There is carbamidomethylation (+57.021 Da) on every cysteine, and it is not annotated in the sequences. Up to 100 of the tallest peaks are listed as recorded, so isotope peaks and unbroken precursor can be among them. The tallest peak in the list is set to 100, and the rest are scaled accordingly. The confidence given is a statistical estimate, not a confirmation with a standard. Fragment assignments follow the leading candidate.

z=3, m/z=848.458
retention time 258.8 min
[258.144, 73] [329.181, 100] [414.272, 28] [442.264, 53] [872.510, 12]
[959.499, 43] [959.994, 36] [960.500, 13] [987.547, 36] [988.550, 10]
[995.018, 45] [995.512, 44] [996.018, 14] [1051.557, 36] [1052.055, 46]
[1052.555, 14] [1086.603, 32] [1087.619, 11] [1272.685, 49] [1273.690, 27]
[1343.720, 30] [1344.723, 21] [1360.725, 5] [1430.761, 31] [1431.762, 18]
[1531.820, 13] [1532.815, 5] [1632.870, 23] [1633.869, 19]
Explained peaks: y7 at 872.510, y8 at 987.547, y9 at 1086.603, y10 at 1272.685, y11 at 1343.720, y12 at 1430.761, y13 at 1531.820, y14 at 1632.870, y17^2 at 959.499, y18^2 at 995.018, y19^2 at 1051.557, b3 at 258.144, b4 at 329.181, b5 at 442.264, a5 at 414.272, y17^2+i at 959.994, y17^2+2i at 960.500, y8+i at 988.550, y18^2+i at 995.512, y18^2+2i at 996.018, y19^2+i at 1052.055, y19^2+2i at 1052.555, y10+i at 1273.690, y11+i at 1344.723, y12+i at 1431.762, y13+i at 1532.815, y14+i at 1633.869
Top candidate: TGVAIIAGEVTTSAWVDLEDLVRK (prob. 99%)
Explained intensity: 98% | Backbone bonds with an ion: 13 of 23 | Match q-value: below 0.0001 | Species: Pseudomonas putida | Measured neutral mass: 2542.352 Da | Order not shown by the fragments: T1-V3, G8-V10, L18-K24

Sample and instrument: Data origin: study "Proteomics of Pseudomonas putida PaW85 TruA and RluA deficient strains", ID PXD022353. The sample was taken from Pseudomonas putida KT2440. Recorded for this sample: strain: PaW85 (KT2440 isogenic); material: whole cells; genotype: rluA deletion; medium: M9 glucose + casamino acids; time: mid-log phase. enzyme=trypsin. Instrument for these spectra: LTQ Orbitrap XL.